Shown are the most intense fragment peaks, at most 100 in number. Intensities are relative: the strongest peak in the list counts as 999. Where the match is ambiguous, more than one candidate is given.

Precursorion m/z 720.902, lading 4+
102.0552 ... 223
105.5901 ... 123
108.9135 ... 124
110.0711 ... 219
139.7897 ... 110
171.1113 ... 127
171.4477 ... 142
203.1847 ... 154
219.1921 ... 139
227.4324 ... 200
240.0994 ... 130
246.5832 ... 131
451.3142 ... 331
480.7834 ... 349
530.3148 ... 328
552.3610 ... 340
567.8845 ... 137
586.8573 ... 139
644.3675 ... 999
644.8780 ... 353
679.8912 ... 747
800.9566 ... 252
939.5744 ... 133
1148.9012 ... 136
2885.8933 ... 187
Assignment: [iTRAQ8plex]-RTPMGIVLDALEQQEETITK[iTRAQ8plex] (probable)
Modified residues: an iTRAQ 8-plex tag on the N-terminus and an iTRAQ 8-plex tag on K20; Elemental formula: C111[13C]14H214N32[15N]2O40S; Calculated monoisotopic mass: 2879.5888 Da; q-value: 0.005
Peak identities:
immonium E 102.06
GI internal 171.11
y1 451.31
b6++ 480.78
b7++ 530.31
y2 552.36
b8++ 586.86
b9++ 644.37
b10++ 679.89
b12++ 800.96

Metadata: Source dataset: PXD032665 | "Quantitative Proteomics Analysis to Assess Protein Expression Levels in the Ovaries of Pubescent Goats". Sample organism: Capra hircus. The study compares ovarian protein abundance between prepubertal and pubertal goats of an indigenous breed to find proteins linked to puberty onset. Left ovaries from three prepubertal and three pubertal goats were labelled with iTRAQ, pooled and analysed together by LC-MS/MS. Sample conditions: strain: Anhui white goat; material: ovary; itraq mix: prepubertal and pubertal ovaries. Proteolytic enzyme: trypsin. The measurements were made on Q Exactive HF.